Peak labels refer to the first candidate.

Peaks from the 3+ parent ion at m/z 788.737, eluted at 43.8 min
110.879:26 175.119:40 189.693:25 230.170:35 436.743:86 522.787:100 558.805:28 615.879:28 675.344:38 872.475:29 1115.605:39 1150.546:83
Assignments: 175.119: y1; 230.170: intact tag; 436.743: b7++; 522.787: b9++; 675.344: y6; 872.475: b7; 1115.605: b10; 1150.546: y11
Peptide: [+229.1629]-RGTGGVDTAAVGGVFDISNADR
Certainty: high, 90%
Next best: n/a
PTMs: a TMT 6/10/11-plex tag on the N-terminus | Calculated monoisotopic mass: 2363.2032 Da | Bonds covered: 6 of 21 | Neutral mass: 2363.189 Da

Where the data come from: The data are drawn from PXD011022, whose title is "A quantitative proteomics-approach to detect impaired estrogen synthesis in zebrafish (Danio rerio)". organism=Danio rerio. Sample details: material: liver; time: 21 days exposure. The proteins were cleaved with trypsin. For these measurements the instrument was Q Exactive.